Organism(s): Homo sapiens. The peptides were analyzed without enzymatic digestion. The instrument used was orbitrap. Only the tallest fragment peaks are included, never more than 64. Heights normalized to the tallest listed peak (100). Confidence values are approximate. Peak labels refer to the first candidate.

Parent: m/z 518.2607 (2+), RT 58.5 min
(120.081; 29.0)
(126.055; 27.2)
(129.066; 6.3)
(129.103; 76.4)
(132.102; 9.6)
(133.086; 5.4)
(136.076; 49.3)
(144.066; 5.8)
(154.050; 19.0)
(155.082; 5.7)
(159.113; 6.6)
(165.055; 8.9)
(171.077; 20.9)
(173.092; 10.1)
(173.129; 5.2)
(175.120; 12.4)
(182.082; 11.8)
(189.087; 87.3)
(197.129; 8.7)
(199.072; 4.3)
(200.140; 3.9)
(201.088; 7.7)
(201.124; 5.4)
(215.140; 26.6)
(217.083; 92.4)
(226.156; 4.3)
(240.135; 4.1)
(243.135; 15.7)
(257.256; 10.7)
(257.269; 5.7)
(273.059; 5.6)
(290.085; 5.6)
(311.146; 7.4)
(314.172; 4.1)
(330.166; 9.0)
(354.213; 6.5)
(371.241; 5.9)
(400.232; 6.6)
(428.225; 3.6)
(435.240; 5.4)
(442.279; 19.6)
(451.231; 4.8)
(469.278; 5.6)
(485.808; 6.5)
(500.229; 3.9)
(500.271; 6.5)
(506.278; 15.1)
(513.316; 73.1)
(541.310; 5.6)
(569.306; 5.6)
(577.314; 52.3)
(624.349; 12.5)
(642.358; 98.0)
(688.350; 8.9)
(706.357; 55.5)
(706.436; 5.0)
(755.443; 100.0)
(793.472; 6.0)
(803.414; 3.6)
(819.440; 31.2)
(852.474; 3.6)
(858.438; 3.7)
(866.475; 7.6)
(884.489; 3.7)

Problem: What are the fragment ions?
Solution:
- y1, 132.102
- y3, 435.240
- y4, 506.278
- y5, 577.314
- y6, 706.357
- y7, 819.440
- b2, 217.083
- b3, 330.166
- y2-CH4SO, 215.140
- y3-CH4SO, 371.241
- y4-CH4SO, 442.279
- y5-CH4SO, 513.316
- y6-CH4SO, 642.358
- y6-H2O, 688.350
- y7-CH4SO, 755.443
- y8-CH4SO, 884.489
- b2-H2O, 199.072
- a2, 189.087
- int LEA, 314.172
- int EAAR, 428.225

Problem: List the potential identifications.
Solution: SELEAARM(ox)L, probability 99%

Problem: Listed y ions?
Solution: y1, y3, y4, y5, y6 and y7.

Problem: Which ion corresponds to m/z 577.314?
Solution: The signal at m/z 577.314 corresponds to y5, namely the last 5 residues (AARML), charge 1+.

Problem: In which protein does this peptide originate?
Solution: Protein FAM98A (FAM98A, Q8NCA5), residues 117 to 125.

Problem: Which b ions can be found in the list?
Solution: b2 and b3.